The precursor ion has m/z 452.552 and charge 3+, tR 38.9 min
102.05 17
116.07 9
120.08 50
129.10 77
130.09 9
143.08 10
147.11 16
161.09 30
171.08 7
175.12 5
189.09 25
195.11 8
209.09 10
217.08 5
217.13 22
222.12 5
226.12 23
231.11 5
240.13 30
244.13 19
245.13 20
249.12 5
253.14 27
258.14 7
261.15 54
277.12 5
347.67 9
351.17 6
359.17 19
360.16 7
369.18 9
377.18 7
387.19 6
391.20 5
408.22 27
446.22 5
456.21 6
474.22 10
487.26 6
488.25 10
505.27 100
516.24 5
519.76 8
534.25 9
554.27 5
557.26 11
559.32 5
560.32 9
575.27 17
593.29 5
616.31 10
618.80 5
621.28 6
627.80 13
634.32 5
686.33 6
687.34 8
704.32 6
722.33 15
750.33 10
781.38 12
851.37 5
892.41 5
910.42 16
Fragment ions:
102.05,imm. E
120.08,imm. F
129.10,y1-H2O
130.09,y1-NH3
147.11,y1
161.09,a2
171.08,b2-H2O
189.09,b2
217.08,internal-SE
217.13,internal-PF-CO
240.13,internal-EK-H2O
244.13,y2-NH3
245.13,internal-PF
249.12,internal-EF-CO
253.14,y4^2
258.14,internal-EK
261.15,y2
277.12,internal-EF
359.17,internal-PFN
391.20,y6^2
408.22,y3
446.22,b4
474.22,internal-SEKE
487.26,y4-H2O
488.25,y4-NH3
505.27,y4
519.76,y8^2
534.25,internal-EKEF
557.26,b5-H2O
575.27,b5
616.31,y5-H2O
618.80,y10-H2O^2
627.80,y10^2
634.32,y5
704.32,b6-H2O
722.33,b6
781.38,y6
851.37,b7
892.41,y7-H2O
910.42,y7
Shortlist:
1. TSEKEFEPFNK: confident
Molecular formula: C61H90N14O21
Calculated monoisotopic mass: 1354.6405 Da
Share of listed intensity explained: 80%
Cleavages seen: 10 of 10

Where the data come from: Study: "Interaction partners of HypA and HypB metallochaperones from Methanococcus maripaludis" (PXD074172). Sample source (organism): Methanococcus maripaludis. Sample conditions: material: Strep-Tactin affinity-purified protein complexes. Peptides were produced with trypsin as the protease. What were the spectra measured on? Orbitrap Fusion Lumos.